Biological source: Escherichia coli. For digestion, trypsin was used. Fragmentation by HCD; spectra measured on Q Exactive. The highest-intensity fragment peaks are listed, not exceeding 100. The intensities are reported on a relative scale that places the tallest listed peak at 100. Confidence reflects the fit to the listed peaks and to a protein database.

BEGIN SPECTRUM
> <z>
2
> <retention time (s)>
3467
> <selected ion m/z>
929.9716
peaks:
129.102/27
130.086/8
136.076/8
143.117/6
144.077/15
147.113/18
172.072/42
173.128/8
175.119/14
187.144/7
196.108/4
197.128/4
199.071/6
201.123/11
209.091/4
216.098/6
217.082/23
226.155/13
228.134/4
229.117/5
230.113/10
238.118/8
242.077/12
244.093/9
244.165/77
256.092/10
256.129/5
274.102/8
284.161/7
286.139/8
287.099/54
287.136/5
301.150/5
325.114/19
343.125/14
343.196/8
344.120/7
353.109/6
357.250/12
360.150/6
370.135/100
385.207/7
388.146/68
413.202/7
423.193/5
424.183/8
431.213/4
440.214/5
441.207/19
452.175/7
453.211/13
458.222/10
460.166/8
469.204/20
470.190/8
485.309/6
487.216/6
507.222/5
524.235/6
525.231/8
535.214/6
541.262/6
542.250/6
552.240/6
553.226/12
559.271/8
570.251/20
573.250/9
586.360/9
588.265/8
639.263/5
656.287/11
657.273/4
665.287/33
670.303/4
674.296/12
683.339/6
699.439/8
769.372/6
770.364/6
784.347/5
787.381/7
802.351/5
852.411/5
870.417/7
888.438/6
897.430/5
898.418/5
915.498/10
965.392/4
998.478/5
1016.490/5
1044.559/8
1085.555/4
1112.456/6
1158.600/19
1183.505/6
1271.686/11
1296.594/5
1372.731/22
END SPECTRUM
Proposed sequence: [Carbamidomethyl]-GGDTVTLNETDLTQIPK
ID confidence: moderate, 75%
Other candidates: another sequence or form [very low, 25%]
Precursor neutral mass: 1857.929 Da
Assignments: y1 +K = 147.113 | y2 +P = 244.165 | y3 +I = 357.250 | y4 +Q = 485.309 | y5 +T = 586.360 | y6 +L = 699.439 | y9 +ETD = 1044.559 | y10 +N = 1158.600 | y11 +L = 1271.686 | y12 +T = 1372.731 | b2 +[Carbamidomethyl]-GG = 172.072 | b3 +D = 287.099 | b4 +T = 388.146 | b5 +V = 487.216 | b6 +T = 588.265 | y1-H2O = 129.102 | y1-NH3 = 130.086 | y2-H2O = 226.155 | b4-H2O = 370.135 | b5-H2O = 469.204 | b6-H2O = 570.251 | b7-H2O = 683.339 | a2 = 144.077 | a4 = 360.150 | int. TV-CO = 173.128 | int. DT-H2O = 199.071 | int. TV = 201.123 | int. NE-CO = 216.098 | int. DT = 217.082 | int. LN = 228.134 | int. DL = 229.117 | int. TQ = 230.113 | int. NE = 244.093 | int. GDT-H2O = 256.092 | int. GDT = 274.102 | int. LTQ = 343.196 | int. TDLT = 431.213 | int. TLNE = 458.222 | int. NETD = 460.166